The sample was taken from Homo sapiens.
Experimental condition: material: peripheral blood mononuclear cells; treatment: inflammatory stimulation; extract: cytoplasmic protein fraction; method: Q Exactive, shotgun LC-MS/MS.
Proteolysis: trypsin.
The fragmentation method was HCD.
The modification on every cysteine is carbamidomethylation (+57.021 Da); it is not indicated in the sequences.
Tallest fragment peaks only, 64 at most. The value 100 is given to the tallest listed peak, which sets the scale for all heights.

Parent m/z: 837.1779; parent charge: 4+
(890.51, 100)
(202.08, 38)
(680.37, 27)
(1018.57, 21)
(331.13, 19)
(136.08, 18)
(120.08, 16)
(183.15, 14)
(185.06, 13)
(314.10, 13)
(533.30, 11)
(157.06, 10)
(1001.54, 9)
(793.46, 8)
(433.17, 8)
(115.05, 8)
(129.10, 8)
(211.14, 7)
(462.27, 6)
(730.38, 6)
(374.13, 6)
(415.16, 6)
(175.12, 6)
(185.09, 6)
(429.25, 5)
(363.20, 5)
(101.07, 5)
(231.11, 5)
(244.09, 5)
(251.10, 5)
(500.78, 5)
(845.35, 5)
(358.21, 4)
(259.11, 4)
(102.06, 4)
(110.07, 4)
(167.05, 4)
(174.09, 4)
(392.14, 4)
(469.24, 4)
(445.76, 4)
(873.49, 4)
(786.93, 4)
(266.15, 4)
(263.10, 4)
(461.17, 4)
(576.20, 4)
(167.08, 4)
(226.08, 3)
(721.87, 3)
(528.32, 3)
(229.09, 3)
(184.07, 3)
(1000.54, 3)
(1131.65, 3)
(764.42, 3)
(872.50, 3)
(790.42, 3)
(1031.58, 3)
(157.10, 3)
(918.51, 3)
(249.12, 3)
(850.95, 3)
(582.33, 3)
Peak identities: 101.07: imm(Q) | 102.06: imm(E) | 110.07: imm(H) | 120.08: imm(F) | 129.10: int. VG-CO | 136.08: imm(Y) | 157.10: int. VG | 167.08: int. PS-H2O | 174.09: a2 | 175.12: y1 | 183.15: int. PI-CO | 184.07: b2-H2O | 185.06: b2-NH3 | 185.09: int. PS | 202.08: b2 | 211.14: int. PI | 226.08: int. NE-H2O | 229.09: int. NN | 244.09: int. NE | 263.10: int. FD | 314.10: b3-NH3 | 331.13: b3 | 358.21: int. PIF | 363.20: y3 | 374.13: int. EFD-H2O | 392.14: int. EFD | 429.25: int. PIFA | 445.76: y8^2 | 461.17: b4-NH3 | 462.27: y4 | 469.24: int. PSVGQ | 500.78: y9-H2O^2 | 528.32: int. PIFAV | 533.30: y5 | 576.20: b5-NH3 | 582.33: int. PSVGQL | 680.37: y6 | 793.46: y7 | 872.50: y8-H2O | 873.49: y8-NH3 | 890.51: y8 | 1001.54: y9-NH3 | 1018.57: y9 | 1131.65: y10
Potential peptides:
1. SNEFDYPSVGQLAHKLAENNIQPIFAVTSR [0.90]
Modified residues: none
Calculated mass: 3344.6790 Da
Matched intensity: 83%
Cleavages seen: 11 of 29
Protein's organism: Homo sapiens
Precursor neutral mass: 3344.682 Da
Order not fixed by the main ion series: S1-N2, F4-N20, T28-S29